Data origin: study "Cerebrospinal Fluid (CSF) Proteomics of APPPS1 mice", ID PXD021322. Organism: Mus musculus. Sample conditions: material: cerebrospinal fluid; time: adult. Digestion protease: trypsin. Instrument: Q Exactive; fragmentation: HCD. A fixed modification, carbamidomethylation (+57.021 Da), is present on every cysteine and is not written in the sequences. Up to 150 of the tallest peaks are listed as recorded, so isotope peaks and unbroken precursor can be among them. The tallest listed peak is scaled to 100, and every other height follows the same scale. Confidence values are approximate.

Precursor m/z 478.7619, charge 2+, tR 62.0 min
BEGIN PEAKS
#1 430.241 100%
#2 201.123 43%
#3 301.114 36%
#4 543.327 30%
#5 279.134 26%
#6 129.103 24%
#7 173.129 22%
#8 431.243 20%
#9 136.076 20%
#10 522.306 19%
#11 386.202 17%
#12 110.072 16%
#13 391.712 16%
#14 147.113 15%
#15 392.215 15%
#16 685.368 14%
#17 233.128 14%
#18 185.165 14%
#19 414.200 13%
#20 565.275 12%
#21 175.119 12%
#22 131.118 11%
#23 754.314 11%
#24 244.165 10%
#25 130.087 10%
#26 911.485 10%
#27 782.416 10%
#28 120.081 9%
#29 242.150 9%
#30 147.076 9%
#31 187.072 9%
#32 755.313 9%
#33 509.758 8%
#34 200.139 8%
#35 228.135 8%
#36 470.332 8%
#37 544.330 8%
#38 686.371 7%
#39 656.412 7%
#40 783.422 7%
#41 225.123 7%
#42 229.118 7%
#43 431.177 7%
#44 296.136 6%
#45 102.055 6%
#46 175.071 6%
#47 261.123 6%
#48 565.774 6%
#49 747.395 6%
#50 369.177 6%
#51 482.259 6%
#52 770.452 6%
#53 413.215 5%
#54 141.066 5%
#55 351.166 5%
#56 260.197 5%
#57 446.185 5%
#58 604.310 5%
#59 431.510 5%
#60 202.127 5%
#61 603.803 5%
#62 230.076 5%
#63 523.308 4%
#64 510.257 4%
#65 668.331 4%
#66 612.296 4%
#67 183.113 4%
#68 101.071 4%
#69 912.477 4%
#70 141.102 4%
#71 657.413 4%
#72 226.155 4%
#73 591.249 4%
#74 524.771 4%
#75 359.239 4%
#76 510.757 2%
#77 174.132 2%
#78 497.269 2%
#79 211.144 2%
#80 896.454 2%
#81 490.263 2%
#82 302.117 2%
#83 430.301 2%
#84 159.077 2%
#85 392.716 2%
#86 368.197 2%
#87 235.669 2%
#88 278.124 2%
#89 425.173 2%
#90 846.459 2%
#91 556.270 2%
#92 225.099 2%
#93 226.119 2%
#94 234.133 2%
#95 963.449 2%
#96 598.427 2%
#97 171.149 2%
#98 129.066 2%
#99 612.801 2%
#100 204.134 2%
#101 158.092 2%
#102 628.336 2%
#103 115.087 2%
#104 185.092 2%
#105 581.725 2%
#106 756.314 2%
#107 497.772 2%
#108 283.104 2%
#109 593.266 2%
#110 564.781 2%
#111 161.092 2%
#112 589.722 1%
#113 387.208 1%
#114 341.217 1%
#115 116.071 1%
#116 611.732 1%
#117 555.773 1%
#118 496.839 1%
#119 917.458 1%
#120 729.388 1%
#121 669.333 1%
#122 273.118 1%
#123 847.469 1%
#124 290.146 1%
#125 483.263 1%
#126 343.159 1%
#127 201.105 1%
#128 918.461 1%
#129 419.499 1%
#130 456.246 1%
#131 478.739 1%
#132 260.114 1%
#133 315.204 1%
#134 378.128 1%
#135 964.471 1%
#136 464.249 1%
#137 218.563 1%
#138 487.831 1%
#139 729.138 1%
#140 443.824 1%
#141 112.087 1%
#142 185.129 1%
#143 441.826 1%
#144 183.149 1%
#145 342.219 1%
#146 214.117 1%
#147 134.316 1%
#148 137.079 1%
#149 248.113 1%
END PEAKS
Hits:
1. ADNLIPGTR 0.99
Modified residues: none; Chemical formula: C40H69N13O14; Calculated mass: 955.5087 Da; Mass error: +0.6 ppm; Species: Mus musculus
Fragment ions:
y_1: 175.119
y_4: 430.241
y_5: 543.327
y_6: 656.412
y_7: 770.452
b_2: 187.072
b_3: 301.114
b_4: 414.200
y_1-NH3: 158.092
y_4-NH3: 413.215
b_3-H2O: 283.104
a_2: 159.077
a_3: 273.118
a_4: 386.202
int NLI: 341.217
int DNLI: 456.246
imm R-NH3: 112.087
b_3 iso1: 302.117
a_4 iso1: 387.208
y_4 iso1: 431.243
y_5 iso1: 544.330
y_6 iso1: 657.413
Likely also present: SSPYYALR [z=2] - b_2 175.071, y_3 359.239, y_4 522.306, y_5 685.368, y_6 782.416